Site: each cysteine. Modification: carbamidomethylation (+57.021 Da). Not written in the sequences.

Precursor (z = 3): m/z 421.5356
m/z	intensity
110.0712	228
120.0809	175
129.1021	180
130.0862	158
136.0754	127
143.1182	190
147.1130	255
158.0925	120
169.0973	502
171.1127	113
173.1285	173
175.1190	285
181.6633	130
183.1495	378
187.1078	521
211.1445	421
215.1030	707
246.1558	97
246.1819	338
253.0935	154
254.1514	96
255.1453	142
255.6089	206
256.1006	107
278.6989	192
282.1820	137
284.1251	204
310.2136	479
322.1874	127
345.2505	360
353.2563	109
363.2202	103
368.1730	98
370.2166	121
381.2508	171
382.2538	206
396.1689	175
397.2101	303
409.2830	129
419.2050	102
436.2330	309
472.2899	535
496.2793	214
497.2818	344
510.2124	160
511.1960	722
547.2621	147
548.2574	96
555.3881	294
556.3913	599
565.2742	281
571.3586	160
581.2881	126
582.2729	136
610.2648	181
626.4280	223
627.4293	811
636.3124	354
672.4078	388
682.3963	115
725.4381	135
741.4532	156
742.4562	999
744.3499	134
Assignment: QFHDVAENFR
Match confidence: almost certain
Chemical formula: C56H79N17O17; Theoretical neutral mass: 1261.5840 Da; Mass error: +0.8 ppm; Cleavages seen: 5 of 9; Organism: Mycobacterium tuberculosis; Measured neutral mass: 1261.585 Da
Fragment assignments:
110.0712  immonium H
120.0809  immonium F
158.0925  y1-NH3
175.1190  y1
255.6089  b4-H2O 2+
256.1006  b4-NH3 2+
322.1874  y2
396.1689  b3-NH3
419.2050  y3-NH3
436.2330  y3
510.2124  b4-H2O
511.1960  b4-NH3
547.2621  y4-H2O
565.2742  y4
610.2648  b5-NH3
636.3124  y5
Probably mixed in: VDAPIVVK, 2+, precursor 420.76. Ions: y1 147.1130, b2 215.1030, y2 246.1819, y3 345.2505, b5 496.2793, y5 555.3881, y6 626.4280, y7 741.4532

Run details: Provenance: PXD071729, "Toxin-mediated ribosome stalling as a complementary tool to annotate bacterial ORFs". Organism of origin: Mycobacterium tuberculosis H37Rv. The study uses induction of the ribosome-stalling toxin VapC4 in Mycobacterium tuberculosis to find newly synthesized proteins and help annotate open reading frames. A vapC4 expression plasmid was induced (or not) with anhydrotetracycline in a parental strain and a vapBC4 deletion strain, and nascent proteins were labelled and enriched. Digestion was done with trypsin. These spectra were measured on Orbitrap Eclipse.